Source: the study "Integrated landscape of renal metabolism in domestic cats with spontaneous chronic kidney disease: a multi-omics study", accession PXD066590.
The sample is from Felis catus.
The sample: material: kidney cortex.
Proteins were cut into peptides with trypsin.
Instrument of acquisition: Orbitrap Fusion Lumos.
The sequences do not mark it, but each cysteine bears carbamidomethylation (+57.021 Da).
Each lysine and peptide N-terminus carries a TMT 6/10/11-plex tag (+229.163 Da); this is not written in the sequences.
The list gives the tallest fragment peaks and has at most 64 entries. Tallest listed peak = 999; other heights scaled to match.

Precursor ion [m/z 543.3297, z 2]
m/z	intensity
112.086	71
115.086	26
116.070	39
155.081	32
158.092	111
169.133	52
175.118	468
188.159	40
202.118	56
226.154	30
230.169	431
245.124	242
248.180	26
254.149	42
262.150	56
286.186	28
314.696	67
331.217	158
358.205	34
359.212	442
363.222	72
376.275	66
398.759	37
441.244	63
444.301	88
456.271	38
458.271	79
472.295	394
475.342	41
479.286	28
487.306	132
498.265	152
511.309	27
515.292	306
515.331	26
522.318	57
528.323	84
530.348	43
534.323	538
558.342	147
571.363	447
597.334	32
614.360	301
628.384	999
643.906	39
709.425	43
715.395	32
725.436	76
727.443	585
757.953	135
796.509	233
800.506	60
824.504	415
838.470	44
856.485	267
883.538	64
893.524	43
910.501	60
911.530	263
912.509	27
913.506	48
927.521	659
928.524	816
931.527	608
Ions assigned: 175.118 (y1), 262.150 (y2), 458.271 (y4), 515.292 (y5), 614.360 (y6), 727.443 (y7), 359.212 (b1), 472.295 (b2), 571.363 (b3), 628.384 (b4), 725.436 (b5), 824.504 (b6), 911.530 (b7), 158.092 (y1-NH3), 245.124 (y2-NH3), 441.244 (y4-NH3), 498.265 (y5-NH3), 597.334 (y6-NH3), 893.524 (b7-H2O), 331.217 (a1), 444.301 (a2), 796.509 (a6), 883.538 (a7), 534.323 (precursor-H2O^2+), 155.081 (internal-GP), 254.149 (internal-VGP), 112.086 (immonium R-NH3), 230.169 (whole tag)
Proposed sequence: ELVGPVSR
Assignment confidence: very high
Formula: C45[13C]4H85N12[15N]O14
Matched intensity: 64%
Backbone bonds with an ion: 7 of 7
Organism: Felis catus
Neutral mass: 1084.645 Da